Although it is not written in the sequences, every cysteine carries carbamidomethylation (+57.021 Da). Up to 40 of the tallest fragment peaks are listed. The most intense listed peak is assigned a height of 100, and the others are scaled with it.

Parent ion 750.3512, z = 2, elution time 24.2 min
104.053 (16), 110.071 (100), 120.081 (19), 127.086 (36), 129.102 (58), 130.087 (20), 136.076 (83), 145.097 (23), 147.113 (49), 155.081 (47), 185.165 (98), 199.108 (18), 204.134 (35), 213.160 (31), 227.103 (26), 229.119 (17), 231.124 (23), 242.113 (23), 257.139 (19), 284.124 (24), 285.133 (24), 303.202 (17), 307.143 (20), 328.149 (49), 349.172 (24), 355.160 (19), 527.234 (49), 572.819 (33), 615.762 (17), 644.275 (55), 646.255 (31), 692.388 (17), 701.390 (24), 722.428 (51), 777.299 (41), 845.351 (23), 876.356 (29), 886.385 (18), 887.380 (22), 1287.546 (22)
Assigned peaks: 147.113 y1 +K, 349.172 y3 +SD, 646.255 y5 +CH, 777.299 y6 +M, 876.356 y7 +V, 615.762 y10^2 +PEQ, 1287.546 y11 +G, 644.275 y11^2, 213.160 b2 +LV, 129.102 y1-H2O, 130.087 y1-NH3, 185.165 a2, 284.124 internal GPE, 355.160 internal PEQ, 104.053 Imm-M, 110.071 Imm-H
Leading candidate: LVGPEQVMCHSDK
ID confidence: almost certain, 99%
Modifications: only the fixed ones
Theoretical neutral mass: 1498.6908 Da
Error: -2.0 ppm
Bonds covered: 7 of 12
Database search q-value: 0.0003
Taxon: Salmo salar

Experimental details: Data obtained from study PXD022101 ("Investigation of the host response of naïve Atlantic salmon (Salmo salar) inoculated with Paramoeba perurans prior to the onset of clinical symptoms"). The sample is from Salmo salar. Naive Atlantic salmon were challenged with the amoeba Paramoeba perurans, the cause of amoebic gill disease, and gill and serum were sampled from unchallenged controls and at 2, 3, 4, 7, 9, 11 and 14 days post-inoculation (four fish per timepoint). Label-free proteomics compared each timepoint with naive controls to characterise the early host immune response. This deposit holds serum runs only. Recorded for this sample: material: blood serum. The digesting enzyme was trypsin. Tandem mass spectra were obtained on Q Exactive by means of HCD fragmentation.